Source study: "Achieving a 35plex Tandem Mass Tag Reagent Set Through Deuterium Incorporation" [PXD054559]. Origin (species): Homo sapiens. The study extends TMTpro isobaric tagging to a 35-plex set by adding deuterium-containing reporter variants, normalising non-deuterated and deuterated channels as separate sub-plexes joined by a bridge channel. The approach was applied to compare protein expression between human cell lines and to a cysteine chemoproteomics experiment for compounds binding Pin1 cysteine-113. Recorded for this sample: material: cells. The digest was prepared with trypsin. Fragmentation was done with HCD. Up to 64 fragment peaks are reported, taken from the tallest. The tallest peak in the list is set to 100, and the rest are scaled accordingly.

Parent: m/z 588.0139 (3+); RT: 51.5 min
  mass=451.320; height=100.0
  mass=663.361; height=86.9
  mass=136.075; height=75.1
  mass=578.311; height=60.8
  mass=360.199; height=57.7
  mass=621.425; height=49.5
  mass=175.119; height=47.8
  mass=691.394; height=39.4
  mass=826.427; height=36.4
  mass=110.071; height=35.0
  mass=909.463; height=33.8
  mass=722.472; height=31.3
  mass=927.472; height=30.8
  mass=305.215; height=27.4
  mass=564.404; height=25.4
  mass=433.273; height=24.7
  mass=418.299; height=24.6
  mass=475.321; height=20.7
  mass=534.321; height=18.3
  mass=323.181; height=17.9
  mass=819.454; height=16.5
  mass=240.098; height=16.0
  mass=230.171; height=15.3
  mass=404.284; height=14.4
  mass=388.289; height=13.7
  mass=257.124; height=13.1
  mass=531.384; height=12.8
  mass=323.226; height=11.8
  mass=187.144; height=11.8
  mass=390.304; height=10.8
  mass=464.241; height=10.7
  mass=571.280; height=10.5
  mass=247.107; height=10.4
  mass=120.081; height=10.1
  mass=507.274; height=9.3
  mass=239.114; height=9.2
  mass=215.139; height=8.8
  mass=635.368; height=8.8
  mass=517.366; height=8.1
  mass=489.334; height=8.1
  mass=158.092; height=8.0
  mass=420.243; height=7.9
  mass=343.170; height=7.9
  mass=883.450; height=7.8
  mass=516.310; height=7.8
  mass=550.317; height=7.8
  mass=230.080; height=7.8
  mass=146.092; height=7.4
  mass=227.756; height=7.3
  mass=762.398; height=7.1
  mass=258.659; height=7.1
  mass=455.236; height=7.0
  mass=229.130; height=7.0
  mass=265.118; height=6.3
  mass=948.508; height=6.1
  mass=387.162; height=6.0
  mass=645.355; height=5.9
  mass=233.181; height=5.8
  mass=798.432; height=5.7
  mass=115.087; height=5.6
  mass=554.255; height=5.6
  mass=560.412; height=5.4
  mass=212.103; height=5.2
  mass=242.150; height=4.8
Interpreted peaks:
451.320: y1
663.361: b3
136.075: immonium Y
621.425: y3
826.427: b4
909.463: b5-H2O
722.472: y4
927.472: b5
305.215: tag ion
564.404: y2
433.273: b1
534.321: b2
187.144: internal-TL-CO
247.107: internal-YT-H2O
215.139: internal-TL
635.368: a3
516.310: b2-H2O
265.118: internal-YT
645.355: b3-H2O
798.432: a4
Peptide matches: {"[+304.2071]-QTEYTLTGLK[+304.2071]": 0.99}
Modifications: a TMTpro tag on the N-terminus and a TMTpro tag on K10
Elemental formula: C67[13C]14H134N14[15N]4O24
Calculated monoisotopic mass: 1761.0169 Da
Error: +1.7 ppm
Intensity explained: 49%
Species: Homo sapiens
Measured neutral mass: 1761.020 Da